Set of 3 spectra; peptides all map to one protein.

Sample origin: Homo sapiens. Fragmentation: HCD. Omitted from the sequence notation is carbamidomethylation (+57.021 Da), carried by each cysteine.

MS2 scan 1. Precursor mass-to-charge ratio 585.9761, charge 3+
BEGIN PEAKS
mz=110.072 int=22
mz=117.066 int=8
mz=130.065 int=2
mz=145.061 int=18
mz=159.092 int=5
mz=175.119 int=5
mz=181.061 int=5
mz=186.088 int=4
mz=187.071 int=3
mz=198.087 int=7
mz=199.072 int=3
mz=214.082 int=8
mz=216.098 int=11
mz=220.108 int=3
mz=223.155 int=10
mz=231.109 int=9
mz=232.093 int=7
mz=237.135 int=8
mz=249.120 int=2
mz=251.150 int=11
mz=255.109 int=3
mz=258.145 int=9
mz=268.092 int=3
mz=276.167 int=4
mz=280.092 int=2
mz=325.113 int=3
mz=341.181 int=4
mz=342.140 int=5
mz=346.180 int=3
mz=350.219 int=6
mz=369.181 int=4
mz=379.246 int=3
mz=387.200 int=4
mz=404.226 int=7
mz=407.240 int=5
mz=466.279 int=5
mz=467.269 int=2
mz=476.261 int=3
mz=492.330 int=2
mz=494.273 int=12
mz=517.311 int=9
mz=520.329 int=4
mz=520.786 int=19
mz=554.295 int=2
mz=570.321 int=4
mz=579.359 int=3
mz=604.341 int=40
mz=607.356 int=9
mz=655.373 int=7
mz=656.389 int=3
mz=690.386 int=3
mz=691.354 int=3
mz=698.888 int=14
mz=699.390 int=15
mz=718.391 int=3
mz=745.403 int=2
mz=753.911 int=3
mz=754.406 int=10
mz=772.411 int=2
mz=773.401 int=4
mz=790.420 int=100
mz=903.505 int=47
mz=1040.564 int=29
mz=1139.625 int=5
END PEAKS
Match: SGSQSGLVHIWSLQTR
Confidence: 0.99
Identified fragments: 175.12 -> y1+ +R, 276.17 -> y2+ +T, 404.23 -> y3+ +Q, 517.31 -> y4+ +L, 604.34 -> y5+ +S, 790.42 -> y6+ +W, 903.51 -> y7+ +I, 1040.56 -> y8+ +H, 520.79 -> y8++, 1139.63 -> y9+ +V, 570.32 -> y9++, 655.37 -> y11++ +GL, 698.89 -> y12++ +S, 145.06 -> b2+ +SG, 232.09 -> b3+ +S, 387.20 -> y3-NH3+, 772.41 -> y6-H2O+, 773.40 -> y6-NH3+, 753.91 -> y13-H2O++, 754.41 -> y13-NH3++, 214.08 -> b3-H2O+, 342.14 -> b4-H2O+, 117.07 -> a2+, 198.09 -> int(SQ-H2O), 216.10 -> int(SQ), 223.16 -> int(HI-CO), 237.14 -> int(VH), 251.15 -> int(HI), 258.15 -> int(SGL), 350.22 -> int(LVH), 407.24 -> int(GLVH), 110.07 -> imm. H, 159.09 -> imm. W, 699.39 -> y12++ isotope

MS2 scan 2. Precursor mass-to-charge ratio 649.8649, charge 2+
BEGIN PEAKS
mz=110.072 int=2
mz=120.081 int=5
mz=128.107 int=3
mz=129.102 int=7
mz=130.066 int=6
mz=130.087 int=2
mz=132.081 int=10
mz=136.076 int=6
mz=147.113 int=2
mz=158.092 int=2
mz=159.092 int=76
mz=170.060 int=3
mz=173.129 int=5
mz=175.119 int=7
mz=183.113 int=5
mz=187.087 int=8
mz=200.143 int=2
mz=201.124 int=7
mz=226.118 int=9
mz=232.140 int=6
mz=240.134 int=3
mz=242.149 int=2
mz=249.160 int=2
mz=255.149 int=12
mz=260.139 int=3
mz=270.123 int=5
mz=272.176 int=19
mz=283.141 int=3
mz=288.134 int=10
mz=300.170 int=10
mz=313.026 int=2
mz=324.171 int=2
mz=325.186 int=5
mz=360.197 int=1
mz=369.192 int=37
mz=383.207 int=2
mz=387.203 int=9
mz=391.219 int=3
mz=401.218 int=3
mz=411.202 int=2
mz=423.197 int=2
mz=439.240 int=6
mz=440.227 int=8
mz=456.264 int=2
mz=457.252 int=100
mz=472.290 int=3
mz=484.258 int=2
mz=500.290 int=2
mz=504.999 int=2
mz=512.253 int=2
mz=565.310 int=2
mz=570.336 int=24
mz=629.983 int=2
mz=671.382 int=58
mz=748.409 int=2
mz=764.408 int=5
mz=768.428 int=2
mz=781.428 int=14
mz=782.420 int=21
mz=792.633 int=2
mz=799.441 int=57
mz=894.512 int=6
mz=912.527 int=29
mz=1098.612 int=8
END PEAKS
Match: VTWLQTLPQGR
Confidence: 0.99
Identified fragments: 175.12 -> y1+ +R, 232.14 -> y2+ +G, 360.20 -> y3+ +Q, 457.25 -> y4+ +P, 570.34 -> y5+ +L, 671.38 -> y6+ +T, 799.44 -> y7+ +Q, 912.53 -> y8+ +L, 1098.61 -> y9+ +W, 201.12 -> b2+ +VT, 387.20 -> b3+ +W, 500.29 -> b4+ +L, 158.09 -> y1-NH3+, 439.24 -> y4-H2O+, 440.23 -> y4-NH3+, 781.43 -> y7-H2O+, 782.42 -> y7-NH3+, 391.22 -> y7-H2O++, 894.51 -> y8-H2O+, 183.11 -> b2-H2O+, 369.19 -> b3-H2O+, 173.13 -> a2+, 472.29 -> a4+, 226.12 -> int(PQ), 242.15 -> int(LQ), 260.14 -> int(TW-CO), 270.12 -> int(TW-H2O), 272.18 -> int(WL-CO), 283.14 -> int(PQG), 288.13 -> int(TW), 300.17 -> int(WL), 383.21 -> int(TWL-H2O), 401.22 -> int(TWL), 159.09 -> imm. W

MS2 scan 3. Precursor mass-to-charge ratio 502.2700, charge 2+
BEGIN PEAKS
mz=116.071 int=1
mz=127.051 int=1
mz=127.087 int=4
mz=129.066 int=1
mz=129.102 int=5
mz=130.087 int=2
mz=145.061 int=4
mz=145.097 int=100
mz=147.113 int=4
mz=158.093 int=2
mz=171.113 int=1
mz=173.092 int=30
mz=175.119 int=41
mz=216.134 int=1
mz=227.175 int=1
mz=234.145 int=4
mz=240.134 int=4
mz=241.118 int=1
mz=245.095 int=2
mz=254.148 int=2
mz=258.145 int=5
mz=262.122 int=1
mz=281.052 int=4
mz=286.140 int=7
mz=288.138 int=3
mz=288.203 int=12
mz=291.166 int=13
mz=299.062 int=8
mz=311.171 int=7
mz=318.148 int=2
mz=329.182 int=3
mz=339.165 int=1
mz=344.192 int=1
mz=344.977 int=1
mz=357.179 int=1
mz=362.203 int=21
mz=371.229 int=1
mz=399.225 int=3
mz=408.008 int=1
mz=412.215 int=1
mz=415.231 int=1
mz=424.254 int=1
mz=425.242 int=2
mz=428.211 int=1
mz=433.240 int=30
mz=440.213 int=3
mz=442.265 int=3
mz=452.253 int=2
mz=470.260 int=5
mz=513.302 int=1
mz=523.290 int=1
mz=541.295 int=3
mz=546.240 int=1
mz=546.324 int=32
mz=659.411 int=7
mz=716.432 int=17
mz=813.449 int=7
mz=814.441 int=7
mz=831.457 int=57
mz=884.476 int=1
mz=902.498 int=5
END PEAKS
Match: TADGLLAAGSK
Confidence: 0.90
Identified fragments: 147.11 -> y1+ +K, 234.15 -> y2+ +S, 291.17 -> y3+ +G, 362.20 -> y4+ +A, 433.24 -> y5+ +A, 546.32 -> y6+ +L, 659.41 -> y7+ +L, 716.43 -> y8+ +G, 831.46 -> y9+ +D, 902.50 -> y10+ +A, 173.09 -> b2+ +TA, 129.10 -> y1-H2O+, 130.09 -> y1-NH3+, 216.13 -> y2-H2O+, 344.19 -> y4-H2O+, 415.23 -> y5-H2O+, 813.45 -> y9-H2O+, 884.48 -> y10-H2O+, 440.21 -> b5-H2O+, 145.10 -> a2+, 127.05 -> int(GS-H2O), 129.07 -> int(AG), 145.06 -> int(GS), 171.11 -> int(GL), 227.18 -> int(LL), 286.14 -> int(DGL), 357.18 -> int(ADGL), 399.23 -> int(DGLL)

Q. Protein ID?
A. Guanine nucleotide-binding protein subunit beta-like protein 1 (GNB1L, Q9BYB4).

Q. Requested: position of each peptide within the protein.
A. SGSQSGLVHIWSLQTR (42-57), VTWLQTLPQGR (71-81), TADGLLAAGSK (304-314).

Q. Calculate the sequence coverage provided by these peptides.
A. 38 of the 327 residues, or 12%.